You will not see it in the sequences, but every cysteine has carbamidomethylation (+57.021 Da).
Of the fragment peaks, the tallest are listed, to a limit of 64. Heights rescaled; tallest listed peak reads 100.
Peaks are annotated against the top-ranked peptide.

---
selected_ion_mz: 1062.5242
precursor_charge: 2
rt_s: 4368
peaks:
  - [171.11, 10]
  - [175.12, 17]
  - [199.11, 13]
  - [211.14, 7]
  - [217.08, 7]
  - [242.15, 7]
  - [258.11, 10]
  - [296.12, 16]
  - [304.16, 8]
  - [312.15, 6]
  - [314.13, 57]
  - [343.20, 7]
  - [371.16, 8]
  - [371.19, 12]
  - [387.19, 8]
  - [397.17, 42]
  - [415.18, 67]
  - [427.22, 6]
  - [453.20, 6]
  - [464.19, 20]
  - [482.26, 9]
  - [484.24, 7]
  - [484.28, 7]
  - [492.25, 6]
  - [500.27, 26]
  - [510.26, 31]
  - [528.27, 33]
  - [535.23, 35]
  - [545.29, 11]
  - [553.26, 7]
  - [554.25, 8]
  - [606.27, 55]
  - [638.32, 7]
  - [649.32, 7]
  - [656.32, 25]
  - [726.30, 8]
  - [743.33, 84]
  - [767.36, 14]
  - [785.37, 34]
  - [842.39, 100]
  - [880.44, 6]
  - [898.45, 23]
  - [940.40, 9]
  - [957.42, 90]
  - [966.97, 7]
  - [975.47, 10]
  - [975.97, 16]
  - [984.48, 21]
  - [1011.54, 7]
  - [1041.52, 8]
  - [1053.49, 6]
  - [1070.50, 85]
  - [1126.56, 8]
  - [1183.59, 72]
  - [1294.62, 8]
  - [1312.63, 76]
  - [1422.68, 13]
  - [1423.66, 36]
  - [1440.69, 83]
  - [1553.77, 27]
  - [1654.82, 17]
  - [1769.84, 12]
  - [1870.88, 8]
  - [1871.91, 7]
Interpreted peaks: y1 (175.12), y2 (304.16), y3 (464.19), y4 (535.23), y5 (606.27), y6 (743.33), y7 (842.39), y8 (957.42), y9 (1070.50), y10 (1183.59), y11 (1312.63), y12 (1440.69), y13 (1553.77), y14 (1654.82), y15 (1769.84), y17^2 (984.48), b17^2 (975.47), y6-17 (726.30), y8-17 (940.40), y11-18 (1294.62), y12-18 (1422.68), y12-17 (1423.66), y17-17^2 (975.97), b5-18 (553.26), internal-PT-28 (171.11), internal-PT (199.11), internal-TD (217.08), internal-LQ (242.15), internal-QE (258.11), internal-PTD-18 (296.12), internal-PTD (314.13), internal-TLQ (343.20), internal-LQE (371.19), internal-PTDT (415.18), internal-LQEL (484.28), internal-PTDTL (528.27), internal-PTDTLQ (656.32)
ID: (+43.01)-LPTDTLQELLDVHAACER - 0.99
Modified residues: carbamylation on the N-terminus
Formula: C89H146N26O32S
Calculated monoisotopic mass: 2123.0317 Da
Mass error: +1.0 ppm
Share of listed intensity explained: 78%
Bond coverage: 16 of 17
From protein: Guanylate-binding protein 4 (GBP4, Q96PP9)
Species: Homo sapiens
Precursor neutral mass: 2123.034 Da

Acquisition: Sample organism: Homo sapiens. Sample conditions: clinical group: histologically normal; time: adult; material: CD4+ T cells; extract: basic reversed-phase peptide fractionation; method: basic reversed-phase fractionation, LTQ Orbitrap Elite; fraction: 19. Proteolysis was carried out with trypsin. Fragment ions were generated by HCD.